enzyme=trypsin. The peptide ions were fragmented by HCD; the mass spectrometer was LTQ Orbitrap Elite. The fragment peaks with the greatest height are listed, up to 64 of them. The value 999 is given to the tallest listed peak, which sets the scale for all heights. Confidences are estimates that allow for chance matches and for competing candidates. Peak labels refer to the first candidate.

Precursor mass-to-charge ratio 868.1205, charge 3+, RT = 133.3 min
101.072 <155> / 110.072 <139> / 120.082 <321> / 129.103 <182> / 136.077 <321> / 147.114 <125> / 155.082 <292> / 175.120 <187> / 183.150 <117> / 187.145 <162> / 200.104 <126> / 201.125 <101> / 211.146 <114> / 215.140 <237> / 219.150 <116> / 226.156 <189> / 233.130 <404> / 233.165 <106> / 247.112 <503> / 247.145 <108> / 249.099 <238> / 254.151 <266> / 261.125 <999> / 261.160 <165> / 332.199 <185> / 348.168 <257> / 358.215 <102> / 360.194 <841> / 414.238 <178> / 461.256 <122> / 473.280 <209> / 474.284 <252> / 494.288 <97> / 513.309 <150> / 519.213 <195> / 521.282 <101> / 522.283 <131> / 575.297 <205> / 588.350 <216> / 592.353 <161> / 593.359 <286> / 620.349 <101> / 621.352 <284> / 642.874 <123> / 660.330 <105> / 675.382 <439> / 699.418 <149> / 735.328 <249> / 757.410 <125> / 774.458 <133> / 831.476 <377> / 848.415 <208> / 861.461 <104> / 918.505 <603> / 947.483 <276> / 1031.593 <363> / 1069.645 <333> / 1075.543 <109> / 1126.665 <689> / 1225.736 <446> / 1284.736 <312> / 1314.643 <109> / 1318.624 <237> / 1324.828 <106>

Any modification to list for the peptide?
Yes, the peptide is modified: cyclisation to pyroglutamate on the N-terminus and carbamidomethylation on C6.

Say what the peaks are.
175.120 -> y1; 588.350 -> y6; 675.382 -> y7; 774.458 -> y8; 831.476 -> y9; 918.505 -> y10; 1031.593 -> y11; 1284.736 -> y14; 642.874 -> y14²⁺; 249.099 -> b2; 348.168 -> b3; 461.256 -> b4; 575.297 -> b5; 735.328 -> b6; 848.415 -> b7; 947.483 -> b8; 1075.543 -> b9; 1318.624 -> b11; 254.151 -> internal PGV; 101.072 -> imm Q; 110.072 -> imm H

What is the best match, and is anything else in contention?
(pyro)-QHVLNC(cam)LVQNEPGVLSGVSGTLAAR
Chance of being right: 99%

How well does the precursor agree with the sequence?
Calculation gives m/z 868.1184, hence an error of +2.4 ppm.

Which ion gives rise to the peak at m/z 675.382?
Peak m/z 675.382 -> y7: the last 7 residues (SGTLAAR), charge 1+.